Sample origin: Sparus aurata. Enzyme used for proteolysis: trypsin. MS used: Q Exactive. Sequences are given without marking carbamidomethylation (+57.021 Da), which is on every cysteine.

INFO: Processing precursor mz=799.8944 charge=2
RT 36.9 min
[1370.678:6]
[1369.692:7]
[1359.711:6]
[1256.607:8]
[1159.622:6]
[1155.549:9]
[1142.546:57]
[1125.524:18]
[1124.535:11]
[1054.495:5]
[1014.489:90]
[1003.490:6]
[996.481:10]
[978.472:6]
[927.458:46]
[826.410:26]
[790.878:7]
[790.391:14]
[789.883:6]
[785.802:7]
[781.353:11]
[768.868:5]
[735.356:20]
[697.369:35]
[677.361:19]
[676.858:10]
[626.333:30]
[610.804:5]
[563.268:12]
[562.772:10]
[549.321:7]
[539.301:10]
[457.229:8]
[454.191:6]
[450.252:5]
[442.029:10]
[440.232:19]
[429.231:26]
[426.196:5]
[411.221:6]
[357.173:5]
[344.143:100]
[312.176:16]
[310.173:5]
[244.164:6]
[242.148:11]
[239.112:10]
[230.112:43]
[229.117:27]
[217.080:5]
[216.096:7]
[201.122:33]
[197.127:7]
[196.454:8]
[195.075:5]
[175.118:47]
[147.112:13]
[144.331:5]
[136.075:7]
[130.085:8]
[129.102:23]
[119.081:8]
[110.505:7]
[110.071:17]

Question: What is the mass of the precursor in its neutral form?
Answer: The value is 1597.774 Da, the product of (m/z − 1.00728) and 2.

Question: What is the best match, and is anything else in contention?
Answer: LDDIQSTEASVQHR
Confidence in the match: almost certain

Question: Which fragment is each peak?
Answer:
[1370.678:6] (unknown)
[1369.692:7] (unknown)
[1359.711:6] (unknown)
[1256.607:8] (unknown)
[1159.622:6] (unknown)
[1155.549:9] (unknown)
[1142.546:57] (y10)
[1125.524:18] (y10-NH3)
[1124.535:11] (y10-H2O)
[1054.495:5] (unknown)
[1014.489:90] (y9)
[1003.490:6] (unknown)
[996.481:10] (y9-H2O)
[978.472:6] (unknown)
[927.458:46] (y8)
[826.410:26] (y7)
[790.878:7] (parent-H2O++)
[790.391:14] (unknown)
[789.883:6] (unknown)
[785.802:7] (unknown)
[781.353:11] (unknown)
[768.868:5] (unknown)
[735.356:20] (unknown)
[697.369:35] (y6)
[677.361:19] (unknown)
[676.858:10] (unknown)
[626.333:30] (y5)
[610.804:5] (unknown)
[563.268:12] (y10-NH3++)
[562.772:10] (y10-H2O++)
[549.321:7] (unknown)
[539.301:10] (y4)
[457.229:8] (b4)
[454.191:6] (unknown)
[450.252:5] (unknown)
[442.029:10] (unknown)
[440.232:19] (y3)
[429.231:26] (a4)
[426.196:5] (unknown)
[411.221:6] (unknown)
[357.173:5] (int DIQ)
[344.143:100] (b3)
[312.176:16] (y2)
[310.173:5] (unknown)
[244.164:6] (unknown)
[242.148:11] (int IQ)
[239.112:10] (unknown)
[230.112:43] (unknown)
[229.117:27] (b2)
[217.080:5] (unknown)
[216.096:7] (int QS)
[201.122:33] (a2)
[197.127:7] (unknown)
[196.454:8] (unknown)
[195.075:5] (unknown)
[175.118:47] (y1)
[147.112:13] (unknown)
[144.331:5] (unknown)
[136.075:7] (unknown)
[130.085:8] (unknown)
[129.102:23] (unknown)
[119.081:8] (unknown)
[110.505:7] (unknown)
[110.071:17] (imm. H)

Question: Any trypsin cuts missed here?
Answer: The peptide contains none.

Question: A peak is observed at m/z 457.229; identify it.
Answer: The m/z 457.229 peak is b4, meaning the first 4 residues (LDDI), charge 1+.

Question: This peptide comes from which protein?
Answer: Translocated promoter region, nuclear basket protein (TPR, A0A671VJL2), residues 155 to 168.